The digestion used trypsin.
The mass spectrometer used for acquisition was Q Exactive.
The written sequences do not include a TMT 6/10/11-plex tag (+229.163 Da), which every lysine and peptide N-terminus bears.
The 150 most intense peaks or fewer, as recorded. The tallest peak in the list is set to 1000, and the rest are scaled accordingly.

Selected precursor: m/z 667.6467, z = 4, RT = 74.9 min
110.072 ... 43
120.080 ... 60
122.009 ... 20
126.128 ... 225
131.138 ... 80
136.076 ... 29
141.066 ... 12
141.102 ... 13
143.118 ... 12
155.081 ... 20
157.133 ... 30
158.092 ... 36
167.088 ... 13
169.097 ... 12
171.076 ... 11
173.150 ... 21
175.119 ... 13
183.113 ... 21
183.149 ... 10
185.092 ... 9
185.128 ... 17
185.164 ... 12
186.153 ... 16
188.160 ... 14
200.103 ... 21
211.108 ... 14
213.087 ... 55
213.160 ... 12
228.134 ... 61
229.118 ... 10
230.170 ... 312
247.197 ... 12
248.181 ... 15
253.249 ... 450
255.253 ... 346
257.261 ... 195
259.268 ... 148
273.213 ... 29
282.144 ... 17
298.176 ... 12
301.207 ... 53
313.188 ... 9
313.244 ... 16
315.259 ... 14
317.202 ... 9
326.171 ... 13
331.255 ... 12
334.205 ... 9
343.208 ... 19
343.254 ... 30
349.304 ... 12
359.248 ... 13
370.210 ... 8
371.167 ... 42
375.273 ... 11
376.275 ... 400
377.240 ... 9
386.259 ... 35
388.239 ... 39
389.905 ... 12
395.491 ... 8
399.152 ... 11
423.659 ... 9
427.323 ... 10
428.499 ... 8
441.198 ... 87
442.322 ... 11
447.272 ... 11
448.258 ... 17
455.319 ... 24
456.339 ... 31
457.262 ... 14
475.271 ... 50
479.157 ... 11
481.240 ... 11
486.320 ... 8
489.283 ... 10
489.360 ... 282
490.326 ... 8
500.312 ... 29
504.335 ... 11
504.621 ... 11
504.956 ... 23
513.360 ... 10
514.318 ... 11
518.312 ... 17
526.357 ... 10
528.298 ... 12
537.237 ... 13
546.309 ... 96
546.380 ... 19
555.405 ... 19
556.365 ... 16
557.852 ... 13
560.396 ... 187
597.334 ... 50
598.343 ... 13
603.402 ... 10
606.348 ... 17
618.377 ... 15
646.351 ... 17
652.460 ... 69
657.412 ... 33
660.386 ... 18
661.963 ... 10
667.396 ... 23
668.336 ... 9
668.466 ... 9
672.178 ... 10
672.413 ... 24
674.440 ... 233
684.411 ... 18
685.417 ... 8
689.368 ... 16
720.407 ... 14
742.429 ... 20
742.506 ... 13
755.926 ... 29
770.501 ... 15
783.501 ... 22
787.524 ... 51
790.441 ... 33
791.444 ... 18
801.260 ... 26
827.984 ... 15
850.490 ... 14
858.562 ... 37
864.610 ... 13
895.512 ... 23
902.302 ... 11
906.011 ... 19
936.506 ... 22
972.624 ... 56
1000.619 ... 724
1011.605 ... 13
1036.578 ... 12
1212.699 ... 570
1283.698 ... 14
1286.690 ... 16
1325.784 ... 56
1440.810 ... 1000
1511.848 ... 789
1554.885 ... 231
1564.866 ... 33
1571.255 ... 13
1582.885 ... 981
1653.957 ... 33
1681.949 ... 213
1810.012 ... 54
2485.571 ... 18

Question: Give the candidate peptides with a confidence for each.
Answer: ASSAPKPDIDAAVQALNALK (confidence 0.99)

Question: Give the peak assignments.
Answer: b10 = 1440.810 | b12 = 1582.885 | b11 = 1511.848 | b6 = 1000.619 | b8 = 1212.699 | y1 = 376.275 | intact tag = 230.170 | y2 = 489.360 | y4 = 674.440 | a12 = 1554.885 | tag reporter = 126.128 | b13 = 1681.949 | y3 = 560.396 | b4 = 546.309 | PDID internal = 441.198 | tag reporter = 131.138 | VQ internal = 228.134 | a6 = 972.624 | b9 = 1325.784 | PD internal = 213.087 | b14 = 1810.012 | b1 = 301.207 | y5 = 787.524 | b3 = 475.271 | b2 = 388.239 | y6 = 858.562 | y4-NH3 = 657.412 | b12-H2O = 1564.866 | a13 = 1653.957 | AL-CO internal = 157.133 | a1 = 273.213 | PK internal = 455.319 | PKPD internal = 667.396 | PKPDID internal = 895.512 | QA internal = 200.103 | a4 = 518.312 | AL internal = 185.128 | y5-NH3 = 770.501 | b3-H2O = 457.262 | AP-CO internal = 141.102 | y1-NH3 = 359.248 | PDI internal = 326.171 | b4-H2O = 528.298 | AP internal = 169.097 | a3 = 447.272 | APK internal = 526.357 | DI internal = 229.118 | PK-CO internal = 427.323 | QAL internal = 313.188 | PD-CO internal = 185.092 | AAVQ internal = 370.210

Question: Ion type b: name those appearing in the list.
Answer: b1, b2, b3, b4, b6, b8, b9, b10, b11, b12, b13 and b14.

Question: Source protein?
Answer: glycine--tRNA ligase (KIW84_036266, A0A9D4Y4F8, Pisum sativum), residues 64 to 83.

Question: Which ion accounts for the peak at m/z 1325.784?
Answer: The ion b9 gives the peak at m/z 1325.784; it corresponds to the first 9 residues (ASSAPKPDI), charge 1+.